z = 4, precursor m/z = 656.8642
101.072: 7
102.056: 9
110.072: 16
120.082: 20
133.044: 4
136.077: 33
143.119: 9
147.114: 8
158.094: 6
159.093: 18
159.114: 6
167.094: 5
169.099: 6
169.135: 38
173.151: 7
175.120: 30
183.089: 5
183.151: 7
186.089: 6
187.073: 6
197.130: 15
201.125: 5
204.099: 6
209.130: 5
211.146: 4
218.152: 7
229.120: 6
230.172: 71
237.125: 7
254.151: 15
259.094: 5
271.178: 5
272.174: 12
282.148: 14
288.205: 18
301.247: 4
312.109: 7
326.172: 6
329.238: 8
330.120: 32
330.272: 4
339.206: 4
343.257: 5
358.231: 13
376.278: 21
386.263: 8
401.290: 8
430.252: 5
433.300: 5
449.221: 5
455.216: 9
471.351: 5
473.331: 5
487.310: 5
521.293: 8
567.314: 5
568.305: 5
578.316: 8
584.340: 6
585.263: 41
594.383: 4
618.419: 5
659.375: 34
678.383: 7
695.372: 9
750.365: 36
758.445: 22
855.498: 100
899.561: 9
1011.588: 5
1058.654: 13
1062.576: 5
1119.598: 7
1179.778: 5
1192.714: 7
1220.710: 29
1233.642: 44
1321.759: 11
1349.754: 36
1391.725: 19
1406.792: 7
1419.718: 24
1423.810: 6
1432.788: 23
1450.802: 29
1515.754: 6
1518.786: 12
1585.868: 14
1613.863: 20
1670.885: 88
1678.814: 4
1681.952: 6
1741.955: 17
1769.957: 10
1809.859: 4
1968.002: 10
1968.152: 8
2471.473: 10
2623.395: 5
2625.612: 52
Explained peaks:
| m/z | ion |
|---|---|
| 175.120 | y1 |
| 288.205 | y2 |
| 401.290 | y3 |
| 659.375 | y5 |
| 758.445 | y6 |
| 855.498 | y7 |
| 1011.588 | y9 |
| 358.231 | b1 |
| 521.293 | b2 |
| 578.316 | b3 |
| 750.365 | b5 |
| 1220.710 | b7 |
| 1349.754 | b8 |
| 1450.802 | b9 |
| 1613.863 | b10 |
| 1670.885 | b11 |
| 1769.957 | b12 |
| 158.094 | y1-17 |
| 271.178 | y2-17 |
| 1432.788 | b9-18 |
| 1192.714 | a7 |
| 1321.759 | a8 |
| 1585.868 | a10 |
| 1741.955 | a12 |
| 254.151 | int. GVP |
| 326.172 | int. PVE |
| 455.216 | int. PVEE |
| 568.305 | int. PVEEI |
| 101.072 | immonium Q |
| 102.056 | immonium E |
| 136.077 | immonium Y |
| 230.172 | cleaved tag |
Putative IDs:
  [TMT6plex]-QYGGDIK[TMT6plex]ETYGVPVEEILR, near certain
Formula: C113[13C]8H192N26[15N]2O36
Calculated monoisotopic mass: 2623.4263 Da
Bond coverage: 15 of 18
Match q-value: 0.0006

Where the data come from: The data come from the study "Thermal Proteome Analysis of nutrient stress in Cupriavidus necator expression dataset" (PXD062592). The sample originates from Cupriavidus necator H16. Conditions of this sample: strain: H16; material: cells. Enzyme: trypsin. Instrument = Q Exactive. Processing: isotope clusters collapsed and converted to charge 1; other peaks left as measured.